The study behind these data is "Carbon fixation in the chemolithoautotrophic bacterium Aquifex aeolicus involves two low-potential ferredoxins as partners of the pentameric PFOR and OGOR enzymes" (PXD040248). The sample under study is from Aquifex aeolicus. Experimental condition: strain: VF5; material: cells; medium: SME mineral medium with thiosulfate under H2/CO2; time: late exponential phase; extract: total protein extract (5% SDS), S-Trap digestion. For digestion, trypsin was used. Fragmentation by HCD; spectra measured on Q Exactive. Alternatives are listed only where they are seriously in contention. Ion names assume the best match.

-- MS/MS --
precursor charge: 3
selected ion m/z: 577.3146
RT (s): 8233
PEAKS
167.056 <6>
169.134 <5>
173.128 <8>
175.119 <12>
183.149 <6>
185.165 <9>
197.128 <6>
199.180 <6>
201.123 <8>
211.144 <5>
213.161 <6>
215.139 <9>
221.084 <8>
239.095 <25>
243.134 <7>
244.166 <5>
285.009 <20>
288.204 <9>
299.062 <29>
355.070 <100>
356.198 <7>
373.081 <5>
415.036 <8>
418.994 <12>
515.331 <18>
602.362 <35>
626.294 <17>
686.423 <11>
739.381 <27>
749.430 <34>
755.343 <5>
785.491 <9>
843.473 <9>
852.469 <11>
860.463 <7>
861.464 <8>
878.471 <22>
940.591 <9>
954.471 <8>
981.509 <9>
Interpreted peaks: 175.12 [y1], 199.18 [a2], 288.20 [y2], 515.33 [y4], 602.36 [y5], 626.29 [b5], 739.38 [b6], 749.43 [y6], 852.47 [b7], 860.46 [y7-H2O], 878.47 [y7], 981.51 [b8]
Likeliest peptide: IIHM(ox)DLLEFSNIIR - 0.99
PTMs: oxidation on M4
Theoretical neutral mass: 1728.9233 Da
Error: -0.8 ppm
Matched intensity: 37%
Bond coverage: 8 of 13
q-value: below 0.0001
Species: Aquifex aeolicus
Measured neutral mass: 1728.922 Da
Residues the ladder does not order: I1-D5, N11-I12